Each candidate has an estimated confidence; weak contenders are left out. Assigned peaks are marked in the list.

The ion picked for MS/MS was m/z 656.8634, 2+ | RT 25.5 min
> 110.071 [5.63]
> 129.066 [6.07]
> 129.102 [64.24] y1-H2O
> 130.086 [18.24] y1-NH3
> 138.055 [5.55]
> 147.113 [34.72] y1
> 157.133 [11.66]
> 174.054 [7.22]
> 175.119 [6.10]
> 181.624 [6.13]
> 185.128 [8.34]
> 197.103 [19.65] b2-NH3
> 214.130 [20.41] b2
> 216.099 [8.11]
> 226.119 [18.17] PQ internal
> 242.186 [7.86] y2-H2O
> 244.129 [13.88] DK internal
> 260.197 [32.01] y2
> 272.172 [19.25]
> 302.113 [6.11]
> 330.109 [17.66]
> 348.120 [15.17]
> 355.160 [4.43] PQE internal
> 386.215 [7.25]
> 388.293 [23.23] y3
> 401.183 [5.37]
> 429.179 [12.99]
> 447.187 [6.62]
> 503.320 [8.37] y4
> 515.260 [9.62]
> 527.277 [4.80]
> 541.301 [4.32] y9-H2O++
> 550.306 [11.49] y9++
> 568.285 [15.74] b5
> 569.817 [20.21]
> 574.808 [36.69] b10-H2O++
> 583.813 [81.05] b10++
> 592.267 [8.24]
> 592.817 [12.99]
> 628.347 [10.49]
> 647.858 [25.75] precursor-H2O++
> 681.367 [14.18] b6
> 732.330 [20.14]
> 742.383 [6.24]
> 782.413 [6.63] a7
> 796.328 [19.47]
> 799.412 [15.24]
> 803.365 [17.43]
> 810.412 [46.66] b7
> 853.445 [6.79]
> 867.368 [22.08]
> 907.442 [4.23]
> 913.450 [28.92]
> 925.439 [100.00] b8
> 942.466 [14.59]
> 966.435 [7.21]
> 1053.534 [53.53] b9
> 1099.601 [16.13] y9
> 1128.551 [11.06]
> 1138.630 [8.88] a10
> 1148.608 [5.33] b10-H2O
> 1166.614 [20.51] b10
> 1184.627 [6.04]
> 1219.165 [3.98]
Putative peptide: GRPQELEDKLK
Certainty: very high, 99%
PTMs: none
Molecular formula: C56H97N17O19
Theoretical neutral mass: 1311.7147 Da
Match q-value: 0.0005
Neutral mass: 1311.712 Da
Order not fixed by the main ion series: G1-R2, P3-E5

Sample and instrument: Taxon: Arabidopsis thaliana. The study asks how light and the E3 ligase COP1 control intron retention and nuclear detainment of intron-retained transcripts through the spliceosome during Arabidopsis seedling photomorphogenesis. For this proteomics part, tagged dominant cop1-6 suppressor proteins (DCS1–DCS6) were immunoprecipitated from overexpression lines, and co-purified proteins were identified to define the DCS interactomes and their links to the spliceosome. Recorded for this sample: genotype: DCS3 overexpression (HA tag); treatment: immunoprecipitation bait DCS3 (HA tag). Proteins were cut into peptides with trypsin. These are HCD spectra acquired on Orbitrap Fusion.